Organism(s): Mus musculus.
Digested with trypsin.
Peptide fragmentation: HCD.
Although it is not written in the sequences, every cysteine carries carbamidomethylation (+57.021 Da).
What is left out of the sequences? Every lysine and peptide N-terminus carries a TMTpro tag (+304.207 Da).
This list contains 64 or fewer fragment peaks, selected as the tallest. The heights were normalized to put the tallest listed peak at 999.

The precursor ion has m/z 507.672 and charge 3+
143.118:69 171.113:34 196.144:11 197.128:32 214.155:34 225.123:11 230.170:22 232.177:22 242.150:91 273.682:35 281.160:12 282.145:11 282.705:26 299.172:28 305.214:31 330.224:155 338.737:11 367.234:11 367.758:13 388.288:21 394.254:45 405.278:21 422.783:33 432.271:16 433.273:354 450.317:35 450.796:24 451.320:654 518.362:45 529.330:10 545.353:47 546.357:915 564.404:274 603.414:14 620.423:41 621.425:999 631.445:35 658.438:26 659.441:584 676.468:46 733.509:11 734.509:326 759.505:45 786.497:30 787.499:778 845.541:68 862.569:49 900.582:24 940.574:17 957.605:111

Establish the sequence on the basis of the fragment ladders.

The precursor at m/z 507.672, charge 3+, has a neutral mass of 1519.994 Da.

Take water plus a proton (19.018) as the start and read the y series from the C-terminus:
y1 451.320: +432.302 = K(+304.21)
y2 564.404: +113.084 = L/I
y3 621.425: +57.021 = G
y4 734.509: +113.084 = L/I
y5 862.569: +128.060 = Q
Beyond the last y ion, up to the whole peptide (MH+): 658.43 = a stretch that the mass alone does not identify

b series | from N-terminus | start H+ (1.007):
b1 433.273: +432.266 = Q with the terminal +304.21
b2 546.357: +113.084 = L/I
b3 659.441: +113.084 = L/I
b4 787.499: +128.058 = Q
b5 900.582: +113.083 = L/I
b6 957.605: +57.023 = G
Last b -> MH+ - H2O (whole peptide): 545.39 = a gap, perhaps K(+304.21) + L/I

The peptide QLLQIGLK is the match, with a theoretical mass of 1519.995 Da. These steps cannot tell L from I.

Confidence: 0.99
Peak annotations: 451.320 y1; 564.404 y2; 282.705 y2^2+; 621.425 y3; 734.509 y4; 367.758 y4^2+; 862.569 y5; 433.273 b1; 546.357 b2; 659.441 b3; 787.499 b4; 900.582 b5; 957.605 b6; 603.414 y3-18; 845.541 y5-17; 529.330 b2-17; 940.574 b6-17; 405.278 a1; 518.362 a2; 631.445 a3; 759.505 a4; 143.118 internal-IG-28; 171.113 internal-IG; 214.155 internal-LQ-28; 242.150 internal-LQ; 299.172 internal-QIG; 305.214 whole tag